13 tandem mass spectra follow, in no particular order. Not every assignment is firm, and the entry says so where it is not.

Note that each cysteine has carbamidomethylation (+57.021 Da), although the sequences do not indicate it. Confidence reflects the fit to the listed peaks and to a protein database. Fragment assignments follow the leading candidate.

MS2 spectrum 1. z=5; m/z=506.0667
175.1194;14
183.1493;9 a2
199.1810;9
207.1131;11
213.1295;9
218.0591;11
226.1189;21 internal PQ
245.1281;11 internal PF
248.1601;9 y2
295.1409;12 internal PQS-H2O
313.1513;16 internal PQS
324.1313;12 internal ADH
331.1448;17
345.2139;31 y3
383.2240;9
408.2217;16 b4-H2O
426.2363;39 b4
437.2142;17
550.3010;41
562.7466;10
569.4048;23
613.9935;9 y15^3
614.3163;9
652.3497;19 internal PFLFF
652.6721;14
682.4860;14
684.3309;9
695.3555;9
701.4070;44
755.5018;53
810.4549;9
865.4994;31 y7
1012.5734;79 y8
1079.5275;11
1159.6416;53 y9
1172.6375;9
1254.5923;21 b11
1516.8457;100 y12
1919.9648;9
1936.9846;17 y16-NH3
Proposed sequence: LPQSFNADHPFLFFIRHNPTK - good

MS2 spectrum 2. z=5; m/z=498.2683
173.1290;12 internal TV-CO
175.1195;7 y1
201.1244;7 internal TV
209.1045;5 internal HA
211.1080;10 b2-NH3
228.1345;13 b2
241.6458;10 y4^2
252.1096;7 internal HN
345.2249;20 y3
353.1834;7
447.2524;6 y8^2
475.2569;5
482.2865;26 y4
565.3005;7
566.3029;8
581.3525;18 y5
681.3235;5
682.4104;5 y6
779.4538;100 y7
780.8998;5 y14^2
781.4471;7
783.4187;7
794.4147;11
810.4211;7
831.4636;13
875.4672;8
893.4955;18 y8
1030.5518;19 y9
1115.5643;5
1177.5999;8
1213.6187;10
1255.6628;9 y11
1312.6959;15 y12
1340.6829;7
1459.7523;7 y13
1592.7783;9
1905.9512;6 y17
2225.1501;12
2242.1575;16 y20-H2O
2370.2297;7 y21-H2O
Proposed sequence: VQQLLHAHTFGPQHNPTVHGLR - firm

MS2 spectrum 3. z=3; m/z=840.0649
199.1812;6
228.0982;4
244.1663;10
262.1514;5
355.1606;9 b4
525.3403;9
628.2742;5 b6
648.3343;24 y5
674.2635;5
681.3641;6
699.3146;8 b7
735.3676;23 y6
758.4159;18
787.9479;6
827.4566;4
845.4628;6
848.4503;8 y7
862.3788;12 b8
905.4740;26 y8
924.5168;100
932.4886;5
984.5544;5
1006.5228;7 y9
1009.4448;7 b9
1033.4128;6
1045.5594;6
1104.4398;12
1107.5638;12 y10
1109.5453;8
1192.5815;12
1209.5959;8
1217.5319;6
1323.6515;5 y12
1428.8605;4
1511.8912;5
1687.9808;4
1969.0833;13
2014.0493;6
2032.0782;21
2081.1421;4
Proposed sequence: GPAECLAYFSVSETTGLSPEQFK - firm

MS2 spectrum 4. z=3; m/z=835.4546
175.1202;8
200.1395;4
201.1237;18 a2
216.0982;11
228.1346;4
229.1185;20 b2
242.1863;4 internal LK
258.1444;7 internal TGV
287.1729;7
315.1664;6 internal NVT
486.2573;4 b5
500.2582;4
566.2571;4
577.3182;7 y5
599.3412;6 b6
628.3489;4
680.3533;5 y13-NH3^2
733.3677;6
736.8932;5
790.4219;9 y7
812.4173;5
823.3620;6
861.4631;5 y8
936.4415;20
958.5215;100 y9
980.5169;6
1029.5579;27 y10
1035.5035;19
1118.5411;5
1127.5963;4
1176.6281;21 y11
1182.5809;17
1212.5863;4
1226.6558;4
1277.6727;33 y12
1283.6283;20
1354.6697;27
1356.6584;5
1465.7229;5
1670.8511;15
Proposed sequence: VETGVLKPGM[Oxidation]VVTFAPANVTTEVK as its M+1 isotope - good

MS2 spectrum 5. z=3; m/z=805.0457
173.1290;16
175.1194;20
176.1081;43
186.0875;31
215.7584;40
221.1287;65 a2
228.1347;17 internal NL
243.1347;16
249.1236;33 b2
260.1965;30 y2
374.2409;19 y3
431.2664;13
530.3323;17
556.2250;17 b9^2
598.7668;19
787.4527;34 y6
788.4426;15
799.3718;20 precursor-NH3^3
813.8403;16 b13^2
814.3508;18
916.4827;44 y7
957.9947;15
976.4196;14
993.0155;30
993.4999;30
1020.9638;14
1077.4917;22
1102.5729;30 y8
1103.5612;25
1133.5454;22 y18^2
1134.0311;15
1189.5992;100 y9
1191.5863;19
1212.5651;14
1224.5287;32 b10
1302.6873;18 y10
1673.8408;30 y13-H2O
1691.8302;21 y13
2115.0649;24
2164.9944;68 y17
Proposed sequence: FTDDDKHDHLSWEWNLNIK - firm

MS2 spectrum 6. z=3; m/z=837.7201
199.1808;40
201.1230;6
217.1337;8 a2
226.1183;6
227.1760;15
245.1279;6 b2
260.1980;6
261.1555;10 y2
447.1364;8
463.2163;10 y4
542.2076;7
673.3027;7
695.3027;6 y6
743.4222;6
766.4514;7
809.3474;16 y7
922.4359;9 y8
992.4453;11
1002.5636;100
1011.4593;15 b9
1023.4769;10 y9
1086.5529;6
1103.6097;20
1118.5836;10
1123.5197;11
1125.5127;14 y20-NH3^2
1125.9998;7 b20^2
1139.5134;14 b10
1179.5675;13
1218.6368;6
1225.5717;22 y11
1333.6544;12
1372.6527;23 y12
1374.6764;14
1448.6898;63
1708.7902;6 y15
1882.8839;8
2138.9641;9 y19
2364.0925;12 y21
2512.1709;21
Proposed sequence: FPQDSLDAHQFTTTINTMSDNK - firm

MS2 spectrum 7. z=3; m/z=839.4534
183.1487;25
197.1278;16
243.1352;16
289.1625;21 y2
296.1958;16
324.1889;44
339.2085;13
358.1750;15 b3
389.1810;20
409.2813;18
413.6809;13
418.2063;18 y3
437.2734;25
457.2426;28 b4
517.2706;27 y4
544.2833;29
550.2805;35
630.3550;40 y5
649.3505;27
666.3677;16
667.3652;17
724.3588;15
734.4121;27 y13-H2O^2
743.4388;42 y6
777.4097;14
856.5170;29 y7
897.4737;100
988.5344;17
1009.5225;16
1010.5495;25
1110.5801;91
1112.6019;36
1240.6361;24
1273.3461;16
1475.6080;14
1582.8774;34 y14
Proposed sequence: [Gln->pyro-Glu]-QVFVSYNLPVTDSNLLLLVENR - good

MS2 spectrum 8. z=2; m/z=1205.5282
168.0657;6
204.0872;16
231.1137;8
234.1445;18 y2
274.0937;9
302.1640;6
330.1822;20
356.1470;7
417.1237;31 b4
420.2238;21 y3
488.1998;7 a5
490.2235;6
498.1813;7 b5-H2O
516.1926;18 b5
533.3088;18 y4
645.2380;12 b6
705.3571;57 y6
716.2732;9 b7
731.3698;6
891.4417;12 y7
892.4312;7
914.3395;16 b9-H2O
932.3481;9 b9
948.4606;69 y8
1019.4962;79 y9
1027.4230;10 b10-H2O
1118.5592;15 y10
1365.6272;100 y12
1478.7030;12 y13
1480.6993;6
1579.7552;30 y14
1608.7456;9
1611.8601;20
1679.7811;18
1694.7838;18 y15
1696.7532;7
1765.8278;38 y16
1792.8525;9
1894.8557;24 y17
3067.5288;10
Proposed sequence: DGEDVEADTICSVAGWGDLWSK - firm

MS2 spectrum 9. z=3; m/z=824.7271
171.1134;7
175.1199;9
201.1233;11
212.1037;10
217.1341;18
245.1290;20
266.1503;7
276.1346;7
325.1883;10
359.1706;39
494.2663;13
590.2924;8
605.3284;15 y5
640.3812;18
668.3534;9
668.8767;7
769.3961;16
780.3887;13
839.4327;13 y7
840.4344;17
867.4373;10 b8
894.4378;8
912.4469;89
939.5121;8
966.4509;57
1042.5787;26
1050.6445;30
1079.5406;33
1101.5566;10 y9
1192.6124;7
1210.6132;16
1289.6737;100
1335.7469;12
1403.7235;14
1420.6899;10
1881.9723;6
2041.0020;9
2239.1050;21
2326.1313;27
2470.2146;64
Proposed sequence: THMGLDIVCTDGAYVYAPFDVK - tentative

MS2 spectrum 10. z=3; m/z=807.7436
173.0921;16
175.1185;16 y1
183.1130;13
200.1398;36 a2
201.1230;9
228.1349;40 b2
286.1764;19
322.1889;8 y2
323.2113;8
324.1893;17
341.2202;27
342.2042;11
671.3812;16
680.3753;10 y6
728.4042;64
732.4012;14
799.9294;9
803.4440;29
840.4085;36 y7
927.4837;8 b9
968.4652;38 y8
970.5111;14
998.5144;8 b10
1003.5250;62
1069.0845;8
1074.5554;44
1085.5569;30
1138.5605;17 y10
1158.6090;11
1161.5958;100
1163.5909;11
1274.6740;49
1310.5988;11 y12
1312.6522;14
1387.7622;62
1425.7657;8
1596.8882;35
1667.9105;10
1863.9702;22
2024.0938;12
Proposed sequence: NLGTEEAVLALGDGLQCSSALFR - good

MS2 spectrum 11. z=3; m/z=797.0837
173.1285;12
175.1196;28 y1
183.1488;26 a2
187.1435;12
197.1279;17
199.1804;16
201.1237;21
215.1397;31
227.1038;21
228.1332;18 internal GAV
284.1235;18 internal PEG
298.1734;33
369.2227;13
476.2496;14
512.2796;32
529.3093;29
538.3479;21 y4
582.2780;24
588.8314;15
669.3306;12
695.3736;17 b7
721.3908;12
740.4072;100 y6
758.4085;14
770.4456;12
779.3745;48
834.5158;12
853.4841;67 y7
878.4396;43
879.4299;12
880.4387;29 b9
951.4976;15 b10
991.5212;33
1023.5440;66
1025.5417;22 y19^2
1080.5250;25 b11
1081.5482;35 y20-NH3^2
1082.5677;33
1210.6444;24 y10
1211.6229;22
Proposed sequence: LPEGAVQGQAEVEDLISDLLHR - good

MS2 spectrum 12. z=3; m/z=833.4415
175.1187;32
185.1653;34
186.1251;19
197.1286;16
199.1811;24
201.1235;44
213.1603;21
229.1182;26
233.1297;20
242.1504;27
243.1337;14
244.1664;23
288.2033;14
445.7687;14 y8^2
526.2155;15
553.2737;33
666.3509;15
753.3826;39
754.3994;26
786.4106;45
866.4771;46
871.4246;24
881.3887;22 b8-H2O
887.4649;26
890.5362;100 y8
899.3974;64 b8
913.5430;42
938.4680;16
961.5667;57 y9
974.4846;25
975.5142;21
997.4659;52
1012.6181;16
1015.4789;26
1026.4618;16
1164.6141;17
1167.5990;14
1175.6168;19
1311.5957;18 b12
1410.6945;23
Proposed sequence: DPSAFFSFPVTDLIAPGYSIIIK - tentative

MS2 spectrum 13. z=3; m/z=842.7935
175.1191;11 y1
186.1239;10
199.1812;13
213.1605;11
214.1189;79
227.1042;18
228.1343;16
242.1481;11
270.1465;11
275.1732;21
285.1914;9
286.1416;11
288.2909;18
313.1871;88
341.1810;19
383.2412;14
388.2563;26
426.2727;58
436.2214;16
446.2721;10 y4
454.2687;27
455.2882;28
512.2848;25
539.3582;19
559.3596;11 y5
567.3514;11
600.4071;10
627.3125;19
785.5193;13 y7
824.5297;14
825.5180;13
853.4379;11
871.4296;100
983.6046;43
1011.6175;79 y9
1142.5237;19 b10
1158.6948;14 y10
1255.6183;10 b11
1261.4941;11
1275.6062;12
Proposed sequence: LDEQGLLEDELLFPELLITIGR - good

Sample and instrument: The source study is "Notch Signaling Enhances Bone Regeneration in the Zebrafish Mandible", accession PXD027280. The sample originates from Danio rerio. Digestion protease: trypsin. The mass spectrometer used for acquisition was Q Exactive HF. The software merged each recognised isotope cluster into one peak at charge 1.